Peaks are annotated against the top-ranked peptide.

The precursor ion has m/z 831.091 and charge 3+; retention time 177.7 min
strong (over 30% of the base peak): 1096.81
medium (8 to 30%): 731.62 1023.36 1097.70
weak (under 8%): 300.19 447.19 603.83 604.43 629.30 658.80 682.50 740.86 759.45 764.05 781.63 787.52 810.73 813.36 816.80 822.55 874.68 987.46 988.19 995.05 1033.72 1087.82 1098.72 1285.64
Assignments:
m/z 1096.81: b17++
m/z 1023.36: b16++ or y18++
m/z 731.62: b17+++
m/z 300.19: y3
m/z 874.68: b13++
m/z 603.83: b8++
m/z 447.19: y4
m/z 1087.82: b17-H2O++
Rank 1: [+229.1629]-TDK[+229.1629]SSASAPDVDDPEAFPAL (90%)
Molecular formula: C103[13C]8H173N23[15N]2O39
Source protein: SERPINE1 mRNA-binding protein 1 (Serbp1, Q6AXS5)
Taxon: Rattus norvegicus
Neutral mass: 2490.251 Da
Termini: one end was not made by the enzyme
Stretches of unproven order: T1-A8, P9-D13, P14-A16, P18-L20

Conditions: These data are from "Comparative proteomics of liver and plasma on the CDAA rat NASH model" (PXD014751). Species sampled: Rattus norvegicus. Conditions of this sample: strain: Han Wistar (RjHan:WI); time: 12 weeks on diet; diet: CDAA and CSAA animals mixed in one TMT plex. Protease: trypsin. Mass spectrometer Orbitrap Fusion Lumos, fragmentation CID. Fragment tolerance: 0.5 m/z.